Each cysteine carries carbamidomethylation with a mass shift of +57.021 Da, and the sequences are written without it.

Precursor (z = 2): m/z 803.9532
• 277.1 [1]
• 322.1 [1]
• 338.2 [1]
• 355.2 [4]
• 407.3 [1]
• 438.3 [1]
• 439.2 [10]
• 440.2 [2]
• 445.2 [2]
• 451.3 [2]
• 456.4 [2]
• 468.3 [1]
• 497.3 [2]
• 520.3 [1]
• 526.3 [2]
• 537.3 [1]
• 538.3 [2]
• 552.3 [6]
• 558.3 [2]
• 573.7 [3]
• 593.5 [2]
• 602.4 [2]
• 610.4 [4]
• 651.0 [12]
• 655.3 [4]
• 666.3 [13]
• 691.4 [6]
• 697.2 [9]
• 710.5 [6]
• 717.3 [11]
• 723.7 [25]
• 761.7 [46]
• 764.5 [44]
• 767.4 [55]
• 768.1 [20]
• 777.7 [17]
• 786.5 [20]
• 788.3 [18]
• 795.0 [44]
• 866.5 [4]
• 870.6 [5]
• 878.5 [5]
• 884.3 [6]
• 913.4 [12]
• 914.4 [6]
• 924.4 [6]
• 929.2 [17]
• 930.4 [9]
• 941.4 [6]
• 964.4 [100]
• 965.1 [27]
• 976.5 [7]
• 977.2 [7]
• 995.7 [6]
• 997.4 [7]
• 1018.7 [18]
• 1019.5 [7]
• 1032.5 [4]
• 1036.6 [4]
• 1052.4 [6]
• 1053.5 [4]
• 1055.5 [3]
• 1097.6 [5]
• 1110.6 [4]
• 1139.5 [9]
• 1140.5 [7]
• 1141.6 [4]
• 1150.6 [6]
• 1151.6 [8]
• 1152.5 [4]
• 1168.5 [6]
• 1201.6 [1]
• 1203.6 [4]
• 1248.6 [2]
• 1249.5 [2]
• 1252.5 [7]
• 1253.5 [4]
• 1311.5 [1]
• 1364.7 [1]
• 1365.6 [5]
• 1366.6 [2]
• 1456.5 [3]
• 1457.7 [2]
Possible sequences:
1) QLILSCLLNICQK(+4) - 99%
Modifications: a SILAC label on K13 | Chemical formula: C69H119[2H]4N19O20S2 | Calculated monoisotopic mass: 1605.8884 Da | Mass error: +2.1 ppm | Explained intensity: 22% | Backbone bonds with an ion: 7 of 12 | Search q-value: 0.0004 | Protein: HEAT repeat-containing protein 1 (HEATR1, Q9H583) | Protein's organism: Homo sapiens | Order not fixed by the main ion series: Q1-L2, C6-L8, C11-K13
Peak annotations: 355.2 b3 | 439.2 y3 | 552.3 y4 | 666.3 y5 | 697.2 b6-H2O | 795.0 p-H2O^2 | 924.4 b8-NH3 | 941.4 b8 | 1052.4 y8 | 1053.5 y8+i | 1055.5 b9 | 1139.5 y9 | 1140.5 y9+i | 1150.6 b10-H2O | 1151.6 b10-NH3 | 1152.5 b10-NH3+i | 1168.5 b10 | 1252.5 y10 | 1253.5 y10+i | 1365.6 y11 | 1366.6 y11+i

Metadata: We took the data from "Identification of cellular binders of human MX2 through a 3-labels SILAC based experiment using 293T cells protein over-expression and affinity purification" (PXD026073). Taxonomy: Homo sapiens. The sample: strain: 293T; material: cell lysate; extract: streptavidin affinity purification. Proteins were proteolysed with trypsin. Instrument for these spectra: LTQ Orbitrap Velos. Fragment tolerance: 0.5 m/z.